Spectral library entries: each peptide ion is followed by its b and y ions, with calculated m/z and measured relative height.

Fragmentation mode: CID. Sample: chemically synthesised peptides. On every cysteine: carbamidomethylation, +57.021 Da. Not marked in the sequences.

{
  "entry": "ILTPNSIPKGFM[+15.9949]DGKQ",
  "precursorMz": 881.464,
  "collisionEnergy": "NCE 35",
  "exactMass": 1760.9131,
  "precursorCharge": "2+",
  "peaks": [[275.171, 1, "y2"], [328.223, 3, "b3"], [332.193, 7, "y3"], [425.276, 1, "b4"], [447.220, 2, "y4"], [511.306, 1, "b10^2"], [512.250, 1, "y9^2"], [539.319, 1, "b5"], [594.255, 3, "y5"], [612.308, 7, "y11^2"], [626.351, 4, "b6"], [658.358, 1, "b12^2"], [669.330, 2, "y12^2"], [715.871, 2, "b13^2"], [717.856, 100, "y13^2"], [739.435, 11, "b7"], [741.324, 6, "y6"], [744.382, 1, "b14^2"], [768.380, 37, "y14^2"], [798.345, 11, "y7"], [808.429, 28, "b15^2"], [824.922, 5, "y15^2"], [836.488, 1, "b8"], [926.440, 2, "y8"], [964.583, 1, "b9"], [1021.604, 3, "b10"], [1023.493, 84, "y9"], [1136.577, 6, "y10"], [1168.672, 4, "b11"], [1223.609, 7, "y11"], [1315.708, 2, "b12"], [1337.652, 2, "y12"], [1430.735, 15, "b13"], [1434.705, 13, "y13"], [1487.756, 1, "b14"], [1535.752, 2, "y14"], [1615.851, 2, "b15"], [1648.836, 1, "y15"]]
}

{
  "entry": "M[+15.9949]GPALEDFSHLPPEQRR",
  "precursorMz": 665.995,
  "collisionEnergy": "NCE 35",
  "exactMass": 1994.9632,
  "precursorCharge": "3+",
  "peaks": [[205.064, 1, "b2"], [230.143, 4, "y3^2"], [302.117, 1, "b3"], [331.220, 1, "y2"], [373.154, 7, "b4"], [391.717, 28, "y6^2"], [448.259, 7, "y7^2"], [459.279, 6, "y3"], [486.238, 15, "b5"], [516.789, 5, "y8^2"], [560.305, 9, "y9^2"], [588.321, 27, "y4"], [607.779, 2, "b11^2"], [615.281, 8, "b6"], [633.839, 46, "y10^2"], [656.306, 4, "b12^2"], [685.374, 2, "y5"], [691.352, 16, "y11^2"], [730.308, 6, "b7"], [755.873, 77, "y12^2"], [769.353, 3, "b14^2"], [782.427, 2, "y6"], [812.416, 48, "y13^2"], [833.383, 2, "b15^2"], [847.934, 22, "y14^2"], [877.376, 2, "b8"], [895.511, 4, "y7"], [896.460, 100, "y15^2"], [911.433, 1, "b16^2"], [924.971, 28, "y16^2"], [964.408, 3, "b9"], [1032.570, 1, "y8"], [1101.467, 3, "b10"], [1119.602, 3, "y9"], [1214.551, 5, "b11"], [1311.604, 1, "b12"], [1381.697, 1, "y11"], [1537.699, 1, "b14"]]
}

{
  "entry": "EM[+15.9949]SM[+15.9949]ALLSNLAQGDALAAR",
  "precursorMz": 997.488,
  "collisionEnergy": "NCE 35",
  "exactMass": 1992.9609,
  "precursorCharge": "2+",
  "peaks": [[277.085, 1, "b2"], [317.193, 8, "y3"], [364.117, 1, "b3"], [430.277, 8, "y4"], [493.275, 14, "y10^2"], [501.314, 17, "y5"], [511.153, 1, "b4"], [550.296, 1, "y11^2"], [582.190, 1, "b5"], [616.341, 7, "y6"], [650.354, 2, "y13^2"], [673.363, 42, "y7"], [695.274, 6, "b6"], [706.896, 1, "y14^2"], [742.415, 1, "y15^2"], [801.421, 42, "y8"], [808.358, 12, "b7"], [859.449, 5, "y17^2"], [872.458, 56, "y9"], [895.390, 4, "b8"], [932.966, 1, "y18^2"], [985.543, 19, "y10"], [1009.433, 1, "b9"], [1099.585, 32, "y11"], [1122.517, 11, "b10"], [1186.617, 100, "y12"], [1193.554, 8, "b11"], [1299.702, 53, "y13"], [1321.613, 11, "b12"], [1378.634, 2, "b13"], [1412.786, 13, "y14"], [1483.823, 8, "y15"], [1493.661, 4, "b14"], [1564.698, 3, "b15"], [1630.858, 1, "y16"], [1677.782, 8, "b16"], [1717.890, 2, "y17"], [1748.819, 4, "b17"], [1819.856, 4, "b18"]]
}

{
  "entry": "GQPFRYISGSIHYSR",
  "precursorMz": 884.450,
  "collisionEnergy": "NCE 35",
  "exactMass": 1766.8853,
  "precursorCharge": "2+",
  "peaks": [[262.151, 3, "y2"], [425.214, 12, "y3"], [430.208, 1, "b4"], [510.267, 2, "y9^2"], [547.275, 18, "b10^2"], [562.273, 25, "y4"], [586.310, 20, "b5"], [591.799, 1, "y10^2"], [603.817, 4, "b11^2"], [669.849, 11, "y11^2"], [672.346, 51, "b12^2"], [675.357, 11, "y5"], [743.383, 3, "y12^2"], [749.373, 11, "b6"], [753.878, 33, "b13^2"], [762.389, 24, "y6"], [791.910, 69, "y13^2"], [797.394, 14, "b14^2"], [819.411, 35, "y7"], [855.939, 3, "y14^2"], [862.457, 25, "b7"], [906.443, 69, "y8"], [949.489, 8, "b8"], [1006.510, 6, "b9"], [1019.527, 49, "y9"], [1093.542, 19, "b10"], [1182.590, 100, "y10"], [1206.627, 75, "b11"], [1338.691, 1, "y11"], [1343.686, 27, "b12"], [1485.760, 1, "y12"], [1506.749, 8, "b13"], [1582.812, 1, "y13"], [1593.781, 14, "b14"]]
}

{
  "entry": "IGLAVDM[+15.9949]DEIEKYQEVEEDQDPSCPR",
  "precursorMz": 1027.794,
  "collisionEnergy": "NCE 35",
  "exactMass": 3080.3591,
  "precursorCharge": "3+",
  "peaks": [[308.647, 1, "y5^2"], [355.234, 2, "b4"], [366.161, 1, "y6^2"], [430.190, 1, "y7^2"], [432.202, 5, "y3"], [454.302, 3, "b5"], [519.234, 5, "y4"], [552.225, 2, "y9^2"], [569.329, 4, "b6"], [616.287, 100, "y5"], [665.832, 1, "b12^2"], [666.280, 2, "y11^2"], [716.365, 4, "b7"], [730.802, 4, "y12^2"], [731.314, 29, "y6"], [747.363, 3, "b13^2"], [794.831, 2, "y13^2"], [811.393, 9, "b14^2"], [831.392, 8, "b8"], [859.373, 21, "y7"], [875.914, 22, "b15^2"], [876.362, 22, "y14^2"], [925.448, 26, "b16^2"], [940.410, 14, "y15^2"], [960.434, 10, "b9"], [974.400, 44, "y8"], [989.969, 31, "b17^2"], [1004.931, 9, "y16^2"], [1054.491, 18, "b18^2"], [1061.473, 4, "y17^2"], [1073.518, 12, "b10"], [1103.442, 39, "y9"], [1112.004, 32, "b19^2"], [1125.995, 4, "y18^2"], [1202.561, 15, "b11"], [1232.485, 46, "y10"], [1257.026, 9, "y20^2"], [1330.656, 7, "b12"], [1331.553, 23, "y11"], [1454.131, 2, "b25^2"], [1460.596, 12, "y12"], [1484.645, 1, "y25^2"], [1493.719, 6, "b13"], [1588.654, 3, "y13"], [1621.778, 5, "b14"], [1750.820, 5, "b15"], [1751.718, 3, "y14"], [1849.889, 8, "b16"], [1978.931, 1, "b17"]]
}